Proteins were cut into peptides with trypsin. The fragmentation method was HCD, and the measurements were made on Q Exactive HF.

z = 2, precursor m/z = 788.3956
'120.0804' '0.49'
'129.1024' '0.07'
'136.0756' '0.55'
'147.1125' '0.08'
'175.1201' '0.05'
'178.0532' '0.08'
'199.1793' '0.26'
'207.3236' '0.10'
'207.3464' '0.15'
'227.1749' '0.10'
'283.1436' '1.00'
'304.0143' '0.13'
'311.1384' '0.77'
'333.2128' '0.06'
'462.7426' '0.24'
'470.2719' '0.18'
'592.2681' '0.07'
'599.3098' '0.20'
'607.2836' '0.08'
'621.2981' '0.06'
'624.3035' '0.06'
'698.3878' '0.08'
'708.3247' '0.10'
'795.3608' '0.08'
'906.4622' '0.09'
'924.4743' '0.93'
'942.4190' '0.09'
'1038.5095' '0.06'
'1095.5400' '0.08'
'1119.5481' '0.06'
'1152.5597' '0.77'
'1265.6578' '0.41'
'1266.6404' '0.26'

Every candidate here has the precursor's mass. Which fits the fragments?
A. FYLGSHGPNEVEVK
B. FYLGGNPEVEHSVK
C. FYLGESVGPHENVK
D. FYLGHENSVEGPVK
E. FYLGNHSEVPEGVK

B (FYLGGNPEVEHSVK). The counts of b and y ions that match are 5 for A, 12 for B, 5 for C, 5 for D and 5 for E.

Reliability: 0.99
What each peak is: imm(F) (120.0804), y1-H2O (129.1024), imm(Y) (136.0756), y1 (147.1125), a2 (283.1436), b2 (311.1384), y3 (333.2128), y8++ (462.7426), y4 (470.2719), internal-PEVEH (592.2681), y5 (599.3098), y6 (698.3878), y8-H2O (906.4622), y8 (924.4743), y9 (1038.5095), y10 (1095.5400), y11 (1152.5597), y12 (1265.6578)